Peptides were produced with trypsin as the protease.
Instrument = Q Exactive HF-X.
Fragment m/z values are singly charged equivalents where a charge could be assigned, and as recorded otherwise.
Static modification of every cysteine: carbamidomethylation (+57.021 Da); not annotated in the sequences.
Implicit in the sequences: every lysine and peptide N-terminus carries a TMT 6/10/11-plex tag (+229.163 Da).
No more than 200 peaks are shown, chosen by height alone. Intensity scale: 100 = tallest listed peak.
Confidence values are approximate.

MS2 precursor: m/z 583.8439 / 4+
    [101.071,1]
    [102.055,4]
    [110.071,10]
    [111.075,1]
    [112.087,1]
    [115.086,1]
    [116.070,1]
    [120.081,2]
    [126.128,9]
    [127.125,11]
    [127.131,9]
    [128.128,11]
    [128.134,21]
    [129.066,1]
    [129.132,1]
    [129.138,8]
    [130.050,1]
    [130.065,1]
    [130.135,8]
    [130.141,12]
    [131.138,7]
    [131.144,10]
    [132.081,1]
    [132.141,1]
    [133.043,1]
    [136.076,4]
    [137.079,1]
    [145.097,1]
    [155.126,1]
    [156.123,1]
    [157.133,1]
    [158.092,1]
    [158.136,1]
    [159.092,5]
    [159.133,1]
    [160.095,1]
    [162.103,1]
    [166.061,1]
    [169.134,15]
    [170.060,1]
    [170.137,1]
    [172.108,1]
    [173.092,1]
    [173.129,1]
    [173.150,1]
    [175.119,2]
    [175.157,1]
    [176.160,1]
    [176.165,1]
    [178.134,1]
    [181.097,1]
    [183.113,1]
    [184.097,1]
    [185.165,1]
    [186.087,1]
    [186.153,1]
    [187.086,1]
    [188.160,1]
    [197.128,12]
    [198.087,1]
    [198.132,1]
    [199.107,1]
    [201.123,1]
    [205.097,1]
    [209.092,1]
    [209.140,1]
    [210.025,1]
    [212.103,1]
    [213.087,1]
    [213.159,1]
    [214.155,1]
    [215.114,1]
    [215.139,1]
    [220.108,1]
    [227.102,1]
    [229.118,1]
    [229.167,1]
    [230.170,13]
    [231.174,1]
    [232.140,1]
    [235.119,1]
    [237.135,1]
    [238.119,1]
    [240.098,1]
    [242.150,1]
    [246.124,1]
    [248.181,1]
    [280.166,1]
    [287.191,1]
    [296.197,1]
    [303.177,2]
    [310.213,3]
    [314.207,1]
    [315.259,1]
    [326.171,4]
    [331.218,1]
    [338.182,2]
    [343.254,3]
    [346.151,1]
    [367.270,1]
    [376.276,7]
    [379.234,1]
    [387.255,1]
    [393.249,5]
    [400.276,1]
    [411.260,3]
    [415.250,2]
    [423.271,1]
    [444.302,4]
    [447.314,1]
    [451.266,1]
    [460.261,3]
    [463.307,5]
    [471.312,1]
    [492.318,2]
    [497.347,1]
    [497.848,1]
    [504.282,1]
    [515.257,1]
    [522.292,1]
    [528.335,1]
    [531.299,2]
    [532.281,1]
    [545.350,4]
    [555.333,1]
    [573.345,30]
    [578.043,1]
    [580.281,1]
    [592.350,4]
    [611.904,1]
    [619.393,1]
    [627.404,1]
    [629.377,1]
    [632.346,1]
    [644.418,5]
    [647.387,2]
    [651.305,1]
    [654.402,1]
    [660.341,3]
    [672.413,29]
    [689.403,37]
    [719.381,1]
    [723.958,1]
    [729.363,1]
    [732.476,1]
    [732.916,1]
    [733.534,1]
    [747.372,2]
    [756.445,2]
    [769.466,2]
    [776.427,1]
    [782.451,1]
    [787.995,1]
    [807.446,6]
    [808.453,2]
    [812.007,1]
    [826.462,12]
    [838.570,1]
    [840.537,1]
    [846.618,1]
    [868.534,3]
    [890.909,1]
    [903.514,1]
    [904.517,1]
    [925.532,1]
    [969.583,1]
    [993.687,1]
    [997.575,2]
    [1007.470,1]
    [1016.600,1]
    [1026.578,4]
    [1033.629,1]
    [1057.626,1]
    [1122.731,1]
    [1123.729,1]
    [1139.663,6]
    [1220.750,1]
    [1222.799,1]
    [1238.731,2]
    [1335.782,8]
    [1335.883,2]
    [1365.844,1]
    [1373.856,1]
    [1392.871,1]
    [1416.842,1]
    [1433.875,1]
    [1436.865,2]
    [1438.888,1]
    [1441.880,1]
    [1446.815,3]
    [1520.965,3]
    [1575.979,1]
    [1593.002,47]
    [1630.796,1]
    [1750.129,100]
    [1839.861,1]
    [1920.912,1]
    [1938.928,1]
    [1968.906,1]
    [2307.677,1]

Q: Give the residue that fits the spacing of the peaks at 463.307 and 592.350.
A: Peak-to-peak difference 129.043; matches glutamate (E), residue mass 129.043.

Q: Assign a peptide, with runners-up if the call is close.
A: LTEVPVEPVLTVHPESK (confidence 99%)

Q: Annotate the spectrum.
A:
ion	m/z
y4	689.403
b3	573.345
b4	672.413
reporter ion	128.134
intact tag	230.170
reporter ion	130.141
y5	826.462
reporter ion	128.128
reporter ion	127.125
imm(H)	110.071
reporter ion	131.144
reporter ion	127.131
reporter ion	126.128
reporter ion	130.135
reporter ion	129.138
y10	1335.782
reporter ion	131.138
y1	376.276
y8	1139.663
y2	463.307
a4	644.418
int. EVP	326.171
y7	1026.578
a3	545.350
imm(E)	102.055
y3	592.350
b2	444.302
b6	868.534
int. PVLT	411.260
int. PVL	310.213
b1	343.254
y11-H2O	1446.815
int. TVH	338.182
y9	1238.731
int. PVLTVH	647.387
b5	769.466
b7	997.575
intact tag isotope	231.174
int. VPV	296.197
a1	315.259
int. LTVH	451.266
y6	925.532
b3-H2O	555.333
reporter ion	129.132
int. VLT	314.207
int. PVEPV	522.292
b4-H2O	654.402
a6	840.537
y12^2+	782.451
a7	969.583
y11^2+	732.916
imm(H) isotope	111.075
reporter ion isotope	132.141

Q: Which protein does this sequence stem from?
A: Pinin (PNN, Q9H307), residues 537 to 553.